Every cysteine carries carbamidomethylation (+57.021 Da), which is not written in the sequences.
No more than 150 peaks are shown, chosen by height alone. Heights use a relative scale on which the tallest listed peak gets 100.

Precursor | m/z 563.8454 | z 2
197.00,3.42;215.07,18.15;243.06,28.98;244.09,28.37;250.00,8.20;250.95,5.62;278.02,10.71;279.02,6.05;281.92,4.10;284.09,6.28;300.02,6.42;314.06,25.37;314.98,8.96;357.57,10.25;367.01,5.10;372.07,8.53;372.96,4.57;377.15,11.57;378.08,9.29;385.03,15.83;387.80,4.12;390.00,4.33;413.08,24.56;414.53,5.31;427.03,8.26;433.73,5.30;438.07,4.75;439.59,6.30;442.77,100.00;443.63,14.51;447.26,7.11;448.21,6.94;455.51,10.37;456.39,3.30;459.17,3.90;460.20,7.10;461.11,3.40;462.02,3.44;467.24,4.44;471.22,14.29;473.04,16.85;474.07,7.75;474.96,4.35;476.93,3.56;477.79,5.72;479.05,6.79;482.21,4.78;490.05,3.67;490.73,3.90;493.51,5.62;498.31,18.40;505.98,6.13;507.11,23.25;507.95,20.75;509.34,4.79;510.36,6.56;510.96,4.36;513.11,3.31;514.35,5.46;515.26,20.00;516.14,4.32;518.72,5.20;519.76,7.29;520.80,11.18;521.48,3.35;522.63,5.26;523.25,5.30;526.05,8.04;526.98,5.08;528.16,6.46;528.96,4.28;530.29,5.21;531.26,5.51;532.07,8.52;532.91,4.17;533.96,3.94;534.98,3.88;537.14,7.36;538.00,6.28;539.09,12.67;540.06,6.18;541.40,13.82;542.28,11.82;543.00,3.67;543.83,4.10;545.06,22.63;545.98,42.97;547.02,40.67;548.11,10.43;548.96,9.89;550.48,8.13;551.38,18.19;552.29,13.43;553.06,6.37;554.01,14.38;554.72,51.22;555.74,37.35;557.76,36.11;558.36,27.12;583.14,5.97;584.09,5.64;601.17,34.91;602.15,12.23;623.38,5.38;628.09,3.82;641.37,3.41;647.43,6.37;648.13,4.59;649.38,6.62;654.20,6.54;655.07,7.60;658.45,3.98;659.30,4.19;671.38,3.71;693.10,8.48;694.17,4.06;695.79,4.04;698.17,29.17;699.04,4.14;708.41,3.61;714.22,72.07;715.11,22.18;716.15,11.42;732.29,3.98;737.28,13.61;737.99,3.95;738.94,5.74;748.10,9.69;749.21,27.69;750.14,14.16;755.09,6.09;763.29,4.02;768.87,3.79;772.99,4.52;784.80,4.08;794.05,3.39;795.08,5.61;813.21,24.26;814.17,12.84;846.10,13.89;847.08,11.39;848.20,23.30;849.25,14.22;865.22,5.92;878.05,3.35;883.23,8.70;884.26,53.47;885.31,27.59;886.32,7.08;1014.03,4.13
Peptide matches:
1. IEAVIQTKPK: 99%
Elemental formula: C51H91N13O15 | Matched intensity: 36% | Backbone bonds with an ion: 8 of 9 | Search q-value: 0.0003 | Order not fixed by the main ion series: P9-K10
Assignments: {"372.07": "y3", "473.04": "y4", "601.17": "y5", "714.22": "y6", "357.57": "y6 2+", "813.21": "y7", "884.26": "y8", "442.77": "y8 2+", "507.11": "y9 2+", "243.06": "b2", "314.06": "b3", "413.08": "b4", "526.05": "b5", "654.20": "b6", "883.23": "b8", "737.28": "b7-H2O", "215.07": "a2", "385.03": "a4", "554.72": "parent-H2O 2+", "602.15": "y5 iso1", "715.11": "y6 iso1", "814.17": "y7 iso1", "885.31": "y8 iso1"}

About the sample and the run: Digested with trypsin. Fragmented using CID. The fragment scans are low resolution (about ±0.5 m/z).